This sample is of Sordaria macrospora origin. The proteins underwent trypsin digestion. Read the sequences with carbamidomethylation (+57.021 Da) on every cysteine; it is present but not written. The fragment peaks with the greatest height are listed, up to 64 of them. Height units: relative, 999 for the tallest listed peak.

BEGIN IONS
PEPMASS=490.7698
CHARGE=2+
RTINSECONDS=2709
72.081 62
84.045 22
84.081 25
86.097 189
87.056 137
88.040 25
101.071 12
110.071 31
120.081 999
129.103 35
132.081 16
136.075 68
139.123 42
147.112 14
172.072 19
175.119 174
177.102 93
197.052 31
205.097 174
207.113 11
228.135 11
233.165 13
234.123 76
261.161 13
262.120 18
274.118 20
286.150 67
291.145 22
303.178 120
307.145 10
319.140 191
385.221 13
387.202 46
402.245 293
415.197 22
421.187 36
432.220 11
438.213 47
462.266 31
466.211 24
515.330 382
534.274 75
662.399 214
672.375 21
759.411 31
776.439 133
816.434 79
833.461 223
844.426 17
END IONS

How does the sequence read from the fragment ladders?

Taking the precursor at m/z 490.7698 with its charge of 2+, we get a neutral mass of 979.525 Da.

y series, reading in from the C-terminus, initial value water plus a proton (19.018):
y1 175.119: +156.101 = R
y2 303.178: +128.059 = Q
y3 402.245: +99.067 = V
y4 515.330: +113.085 = L/I
y5 662.399: +147.069 = F
y6 776.439: +114.040 = N
y7 833.461: +57.022 = G
Interval from the last y ion to the full peptide (MH+): 147.07 = F

b series, read from the N-terminus, beginning at a proton (1.007):
b2 205.097: +204.090 = maybe F + G; order not shown
b3 319.140: +114.043 = N
b4 466.211: +147.071 = F

Result: FGNFLVQR, 979.524 Da (calculated). These steps cannot tell L from I.

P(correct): 0.99
Fragment ions: immonium V = 72.081 | immonium Q-NH3 = 84.045 | immonium L/I = 86.097 | immonium N = 87.056 | immonium Q = 101.071 | immonium F = 120.081 | int(GN) = 172.072 | y1 = 175.119 | a2 = 177.102 | b2 = 205.097 | int(VQ) = 228.135 | int(FL-CO) = 233.165 | int(NF-CO) = 234.123 | int(FL) = 261.161 | int(NF) = 262.120 | y2-NH3 = 286.150 | a3 = 291.145 | y2 = 303.178 | b3 = 319.140 | y3-NH3 = 385.221 | y3 = 402.245 | a4 = 438.213 | b4 = 466.211 | y4 = 515.330 | y5 = 662.399 | y6-NH3 = 759.411 | y6 = 776.439 | y7-NH3 = 816.434 | y7 = 833.461